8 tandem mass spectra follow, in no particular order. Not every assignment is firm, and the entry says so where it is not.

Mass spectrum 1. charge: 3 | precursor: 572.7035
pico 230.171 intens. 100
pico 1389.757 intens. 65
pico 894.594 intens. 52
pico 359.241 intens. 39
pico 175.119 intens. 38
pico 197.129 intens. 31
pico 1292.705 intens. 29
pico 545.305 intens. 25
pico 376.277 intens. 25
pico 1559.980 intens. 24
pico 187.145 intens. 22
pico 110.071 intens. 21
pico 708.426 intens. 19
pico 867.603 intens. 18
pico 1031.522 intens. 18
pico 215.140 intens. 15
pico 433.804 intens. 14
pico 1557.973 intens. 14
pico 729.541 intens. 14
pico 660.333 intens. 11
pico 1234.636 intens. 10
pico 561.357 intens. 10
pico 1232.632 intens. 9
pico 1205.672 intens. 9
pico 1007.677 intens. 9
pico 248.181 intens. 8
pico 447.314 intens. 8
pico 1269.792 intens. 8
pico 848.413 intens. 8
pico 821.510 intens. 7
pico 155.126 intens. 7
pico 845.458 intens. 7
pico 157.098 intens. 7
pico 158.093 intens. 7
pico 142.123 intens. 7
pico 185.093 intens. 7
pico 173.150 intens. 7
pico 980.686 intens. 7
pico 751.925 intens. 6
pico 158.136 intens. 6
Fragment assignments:
110.07 → immonium H
230.17 → intact tag
376.28 → y1
447.31 → y2
561.36 → y3
708.43 → y4
729.54 → a3
821.51 → y5
894.59 → b4
1007.68 → b5
Matches:
1) [+229.1629]-GK[+229.1629]LHIFNAK[+229.1629] as its M+1 isotope (prob. 99%)
Intensity explained: 35%
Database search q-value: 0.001
Protein: PHD finger protein 6 (PHF6, Q8IWS0)
Protein's organism: Homo sapiens
Order taken from the database: G1-H4

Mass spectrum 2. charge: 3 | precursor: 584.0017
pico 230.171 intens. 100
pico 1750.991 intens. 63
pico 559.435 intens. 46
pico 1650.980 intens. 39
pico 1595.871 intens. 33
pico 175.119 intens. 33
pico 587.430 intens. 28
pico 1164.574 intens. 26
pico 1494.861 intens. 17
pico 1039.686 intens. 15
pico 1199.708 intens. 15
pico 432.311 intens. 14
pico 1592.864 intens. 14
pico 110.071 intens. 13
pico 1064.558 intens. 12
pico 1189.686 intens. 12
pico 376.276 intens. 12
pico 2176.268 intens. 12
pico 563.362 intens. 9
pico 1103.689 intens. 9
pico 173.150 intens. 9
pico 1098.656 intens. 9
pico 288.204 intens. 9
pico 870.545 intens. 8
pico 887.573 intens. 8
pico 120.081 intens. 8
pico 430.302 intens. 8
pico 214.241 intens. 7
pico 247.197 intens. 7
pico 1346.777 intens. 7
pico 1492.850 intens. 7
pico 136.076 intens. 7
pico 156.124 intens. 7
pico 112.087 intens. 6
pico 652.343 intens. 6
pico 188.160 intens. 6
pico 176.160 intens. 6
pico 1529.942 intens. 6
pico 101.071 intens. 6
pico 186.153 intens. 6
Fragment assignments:
101.07 → immonium Q
112.09 → immonium R-17
120.08 → immonium F
175.12 → y1
230.17 → intact tag
559.44 → a1
587.43 → b1
652.34 → y5
870.55 → b4
1098.66 → b5
1199.71 → b6
1346.78 → b7
Matches:
1) [+229.1629]-K[+229.1629]PGEK[+100.0160]TFTQR (prob. 90%)
Intensity explained: 41%
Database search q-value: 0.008
Protein: Non-POU domain-containing octamer-binding protein (NONO, Q15233)
Protein's organism: Homo sapiens
Order taken from the database: P2-E4, T8-Q9

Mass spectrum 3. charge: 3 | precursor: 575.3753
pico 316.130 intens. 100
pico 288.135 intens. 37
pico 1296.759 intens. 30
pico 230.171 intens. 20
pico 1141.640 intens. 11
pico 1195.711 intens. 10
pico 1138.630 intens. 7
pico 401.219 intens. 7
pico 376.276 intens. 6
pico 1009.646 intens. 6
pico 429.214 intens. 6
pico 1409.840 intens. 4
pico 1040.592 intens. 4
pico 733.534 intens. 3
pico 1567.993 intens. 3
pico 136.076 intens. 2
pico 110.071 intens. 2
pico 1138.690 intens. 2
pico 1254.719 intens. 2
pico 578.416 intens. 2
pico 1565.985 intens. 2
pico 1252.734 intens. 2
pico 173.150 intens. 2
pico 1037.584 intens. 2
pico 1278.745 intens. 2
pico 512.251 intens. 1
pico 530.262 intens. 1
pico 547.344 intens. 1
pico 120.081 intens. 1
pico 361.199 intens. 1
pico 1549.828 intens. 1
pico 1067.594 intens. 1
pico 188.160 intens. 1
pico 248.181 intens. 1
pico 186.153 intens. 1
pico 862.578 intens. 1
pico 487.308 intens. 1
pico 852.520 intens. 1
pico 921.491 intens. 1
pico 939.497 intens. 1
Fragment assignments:
136.08 → immonium Y
230.17 → intact tag
376.28 → y1
547.34 → y3
Matches:
1) [+229.1629]-SYLLK[+229.1629]INGK[+229.1629] as its M+1 isotope (prob. 25%)
2) [+229.1629]-SILGYNLK[+229.1629]K[+229.1629] as its M+1 isotope (prob. 5%)
Another sequence also explains some of the peaks.

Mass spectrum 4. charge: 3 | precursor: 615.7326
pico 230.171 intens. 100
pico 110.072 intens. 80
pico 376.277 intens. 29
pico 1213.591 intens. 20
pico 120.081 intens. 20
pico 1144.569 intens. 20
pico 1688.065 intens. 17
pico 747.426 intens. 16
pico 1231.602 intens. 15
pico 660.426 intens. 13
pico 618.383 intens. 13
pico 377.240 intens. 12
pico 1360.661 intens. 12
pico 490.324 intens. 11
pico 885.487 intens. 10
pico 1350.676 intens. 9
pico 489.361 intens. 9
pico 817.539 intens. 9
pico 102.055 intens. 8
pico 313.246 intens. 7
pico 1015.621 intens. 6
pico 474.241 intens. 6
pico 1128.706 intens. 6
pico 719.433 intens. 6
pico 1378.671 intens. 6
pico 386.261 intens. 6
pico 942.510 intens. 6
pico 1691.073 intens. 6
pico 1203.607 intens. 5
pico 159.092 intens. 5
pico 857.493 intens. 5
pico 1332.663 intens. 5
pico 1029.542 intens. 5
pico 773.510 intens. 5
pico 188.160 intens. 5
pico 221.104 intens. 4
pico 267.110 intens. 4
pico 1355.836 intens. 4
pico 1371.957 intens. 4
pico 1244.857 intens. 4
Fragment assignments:
102.06 → immonium E
230.17 → intact tag
376.28 → y1
474.24 → b2
489.36 → y2
1015.62 → b5
1128.71 → b6
1355.84 → b8
Matches:
1) [+229.1629]-EDALK[+229.1629]LVQLK[+229.1629] as its M+1 isotope (prob. 80%)

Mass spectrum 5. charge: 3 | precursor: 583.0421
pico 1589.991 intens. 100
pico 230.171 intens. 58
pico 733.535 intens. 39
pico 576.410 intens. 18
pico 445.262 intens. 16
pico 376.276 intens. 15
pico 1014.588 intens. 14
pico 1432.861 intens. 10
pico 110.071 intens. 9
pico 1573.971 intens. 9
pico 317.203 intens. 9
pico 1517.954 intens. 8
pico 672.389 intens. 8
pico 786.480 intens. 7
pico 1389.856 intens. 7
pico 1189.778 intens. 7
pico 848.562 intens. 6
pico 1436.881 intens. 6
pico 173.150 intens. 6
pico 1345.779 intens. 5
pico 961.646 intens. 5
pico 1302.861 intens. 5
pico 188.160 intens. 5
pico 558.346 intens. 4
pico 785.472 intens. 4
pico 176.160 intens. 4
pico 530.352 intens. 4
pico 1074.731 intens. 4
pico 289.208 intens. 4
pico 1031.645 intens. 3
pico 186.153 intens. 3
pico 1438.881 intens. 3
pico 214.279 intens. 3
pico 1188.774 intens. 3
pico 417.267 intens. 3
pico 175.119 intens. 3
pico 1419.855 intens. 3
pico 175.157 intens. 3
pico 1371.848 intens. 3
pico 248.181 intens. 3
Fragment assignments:
230.17 → intact tag
289.21 → a1
317.20 → b1
376.28 → y1
417.27 → a2
445.26 → b2
530.35 → a3
558.35 → b3
672.39 → b4
733.54 → y2
785.47 → b5
786.48 → b5 M+1
848.56 → y3
961.65 → y4
1074.73 → y5
1188.77 → y6
1189.78 → y6 M+1
Matches:
1) [+229.1629]-SQINLIDK[+229.1629]K[+229.1629] as its M+1 isotope (prob. 99%)
Intensity explained: 46%
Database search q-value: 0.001
Protein: NK-tumor recognition protein (NKTR, P30414)
Protein's organism: Homo sapiens
Order taken from the database: none

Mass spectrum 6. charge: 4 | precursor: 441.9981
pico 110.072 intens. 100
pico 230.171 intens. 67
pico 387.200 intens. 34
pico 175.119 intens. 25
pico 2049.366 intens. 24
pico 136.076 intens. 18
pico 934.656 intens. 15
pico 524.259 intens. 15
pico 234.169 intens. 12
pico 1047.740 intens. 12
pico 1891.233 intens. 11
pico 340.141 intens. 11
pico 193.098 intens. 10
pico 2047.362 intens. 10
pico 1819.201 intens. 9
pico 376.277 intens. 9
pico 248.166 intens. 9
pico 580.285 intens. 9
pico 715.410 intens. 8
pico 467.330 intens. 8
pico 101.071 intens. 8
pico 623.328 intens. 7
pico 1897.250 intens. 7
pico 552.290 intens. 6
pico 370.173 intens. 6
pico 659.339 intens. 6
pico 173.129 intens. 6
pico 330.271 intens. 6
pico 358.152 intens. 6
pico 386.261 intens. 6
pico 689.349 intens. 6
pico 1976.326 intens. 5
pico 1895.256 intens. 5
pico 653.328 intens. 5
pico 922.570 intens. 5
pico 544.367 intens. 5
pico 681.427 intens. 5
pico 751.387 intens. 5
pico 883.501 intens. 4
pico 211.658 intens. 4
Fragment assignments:
101.07 → immonium Q
110.07 → immonium H
136.08 → immonium Y
175.12 → y1
193.10 → a2
230.17 → intact tag
340.14 → b3-18
358.15 → b3
370.17 → y3-17
387.20 → y3
524.26 → y4
544.37 → internal-K[+229.1629]VS
623.33 → y5
681.43 → internal-HK[+229.1629]VS
715.41 → b4
751.39 → y6
883.50 → b6-18
Matches:
1) GYHK[+229.1629]VSLQVHPDR (prob. 99%)
Intensity explained: 63%
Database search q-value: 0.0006
Protein: DnaJ homolog subfamily C member 9 (DNAJC9, Q8WXX5)
Protein's organism: Homo sapiens
Order taken from the database: G1-H3, V5-L7, P11-D12

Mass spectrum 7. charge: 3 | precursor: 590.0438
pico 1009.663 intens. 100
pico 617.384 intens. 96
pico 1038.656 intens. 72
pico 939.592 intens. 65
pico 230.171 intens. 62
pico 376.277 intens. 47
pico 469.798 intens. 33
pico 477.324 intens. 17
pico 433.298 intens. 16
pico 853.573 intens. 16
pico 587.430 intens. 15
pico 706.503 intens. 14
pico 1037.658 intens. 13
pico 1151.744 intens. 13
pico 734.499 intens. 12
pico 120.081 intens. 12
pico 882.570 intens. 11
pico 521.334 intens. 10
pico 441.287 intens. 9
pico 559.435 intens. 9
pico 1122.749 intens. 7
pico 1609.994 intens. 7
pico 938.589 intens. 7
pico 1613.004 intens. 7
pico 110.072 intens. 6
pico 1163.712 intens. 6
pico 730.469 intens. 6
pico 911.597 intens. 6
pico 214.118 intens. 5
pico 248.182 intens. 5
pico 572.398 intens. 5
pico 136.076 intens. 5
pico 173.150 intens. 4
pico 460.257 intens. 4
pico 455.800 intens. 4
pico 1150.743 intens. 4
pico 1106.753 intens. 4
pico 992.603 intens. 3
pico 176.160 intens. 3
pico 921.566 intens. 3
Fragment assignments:
120.08 → immonium F
230.17 → intact tag
376.28 → y1
433.30 → y2
441.29 → b3^2
469.80 → b4^2
559.44 → a1
587.43 → b1
617.38 → y4
706.50 → a2
730.47 → y5
734.50 → b2
853.57 → a3
921.57 → b4-17
938.59 → b4
939.59 → b4 M+1
1009.66 → a5
1037.66 → b5
1038.66 → b5 M+1
1122.75 → a6
1150.74 → b6
1151.74 → b6 M+1
Matches:
1) [+229.1629]-K[+229.1629]FFGVIPSGK[+229.1629] as its M+1 isotope (prob. 99%)
Intensity explained: 85%
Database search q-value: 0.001
Protein: Replication factor C subunit 1 (RFC1, P35251)
Protein's organism: Homo sapiens
Order taken from the database: P7-S8

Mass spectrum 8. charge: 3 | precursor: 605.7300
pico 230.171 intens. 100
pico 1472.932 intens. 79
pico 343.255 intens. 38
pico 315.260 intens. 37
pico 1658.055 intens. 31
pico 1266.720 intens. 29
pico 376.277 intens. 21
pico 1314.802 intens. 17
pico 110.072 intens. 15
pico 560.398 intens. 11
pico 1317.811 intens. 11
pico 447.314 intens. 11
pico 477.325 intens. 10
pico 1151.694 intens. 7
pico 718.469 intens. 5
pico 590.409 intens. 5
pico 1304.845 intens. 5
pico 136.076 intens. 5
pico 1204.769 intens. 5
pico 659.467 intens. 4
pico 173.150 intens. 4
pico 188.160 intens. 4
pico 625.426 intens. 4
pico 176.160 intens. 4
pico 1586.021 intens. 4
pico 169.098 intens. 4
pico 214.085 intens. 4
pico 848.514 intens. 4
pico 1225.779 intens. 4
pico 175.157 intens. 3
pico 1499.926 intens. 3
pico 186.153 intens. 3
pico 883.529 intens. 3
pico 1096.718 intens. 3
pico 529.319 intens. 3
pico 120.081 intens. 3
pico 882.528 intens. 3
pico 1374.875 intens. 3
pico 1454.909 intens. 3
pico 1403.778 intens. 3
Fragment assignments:
230.17 → intact tag
315.26 → a1
343.26 → b1
376.28 → y1
477.33 → y2
590.41 → y3
625.43 → internal-PAVK[+229.1629]
718.47 → y4
882.53 → internal-PAVK[+229.1629]EQ
883.53 → internal-PAVK[+229.1629]EQ M+1
1096.72 → b6
1204.77 → y6
1374.88 → y8
1454.91 → y9-17
Matches:
1) [+229.1629]-IPAVK[+229.1629]EQITK[+229.1629] as its M+1 isotope (prob. 99%)
Intensity explained: 47%
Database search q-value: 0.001
Protein: Heat shock 70 kDa protein 4L (HSPA4L, O95757)
Protein's organism: Homo sapiens
Order taken from the database: A3-V4, K5-E6

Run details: The sample comes from Homo sapiens. Cleavage enzyme: trypsin. Acquired on Q Exactive HF-X. Peaks come from MaxQuant's processed lists, in which most multiply charged fragments are given as 1+.